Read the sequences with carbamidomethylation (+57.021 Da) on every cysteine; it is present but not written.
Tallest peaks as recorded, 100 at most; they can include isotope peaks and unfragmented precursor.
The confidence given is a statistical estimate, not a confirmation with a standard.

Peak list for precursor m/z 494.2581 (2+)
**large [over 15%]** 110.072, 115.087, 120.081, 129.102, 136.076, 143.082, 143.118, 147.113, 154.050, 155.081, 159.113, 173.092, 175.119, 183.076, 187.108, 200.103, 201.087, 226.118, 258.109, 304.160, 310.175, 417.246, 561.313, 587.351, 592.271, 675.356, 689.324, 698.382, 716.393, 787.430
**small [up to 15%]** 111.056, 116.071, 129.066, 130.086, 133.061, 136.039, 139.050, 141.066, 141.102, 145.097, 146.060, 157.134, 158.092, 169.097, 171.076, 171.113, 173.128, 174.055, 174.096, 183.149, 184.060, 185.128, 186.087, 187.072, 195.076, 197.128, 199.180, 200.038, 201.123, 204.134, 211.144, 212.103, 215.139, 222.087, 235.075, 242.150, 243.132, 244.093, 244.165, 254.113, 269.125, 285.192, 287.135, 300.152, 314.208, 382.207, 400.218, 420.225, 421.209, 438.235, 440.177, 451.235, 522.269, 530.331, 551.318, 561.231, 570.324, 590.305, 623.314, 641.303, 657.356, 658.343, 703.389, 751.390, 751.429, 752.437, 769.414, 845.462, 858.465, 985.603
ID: EAAEGLLER (high)
PTMs: none
Formula: C41H70N12O16
Calculated mass: 986.5033 Da
Precursor error: -1.6 ppm
Intensity explained: 37%
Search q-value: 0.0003
Precursor neutral mass: 986.502 Da
Residues whose order the peaks leave open: none
Fragment ions: 175.119: y1; 304.160: y2; 417.246: y3; 530.331: y4; 587.351: y5; 716.393: y6; 787.430: y7; 858.465: y8; 201.087: b2; 158.092: y1-NH3; 287.135: y2-NH3; 400.218: y3-NH3; 570.324: y5-NH3; 698.382: y6-H2O; 769.414: y7-H2O; 183.076: b2-H2O; 254.113: b3-H2O; 440.177: b5-H2O; 173.092: a2; 258.109: int AEG; 174.096: a2 13C

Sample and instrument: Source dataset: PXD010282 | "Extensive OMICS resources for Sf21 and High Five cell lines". Species in the dataset: Spodoptera frugiperda and Trichoplusia ni. Sample details: strain: Sf21; material: cells; extract: tryptic peptides, high pH reversed-phase prefractionated; method: MaxQuant Andromeda peak list, HCD FTMS. Enzymatic digestion was performed using trypsin. Processing: isotope clusters collapsed and converted to charge 1; other peaks left as measured.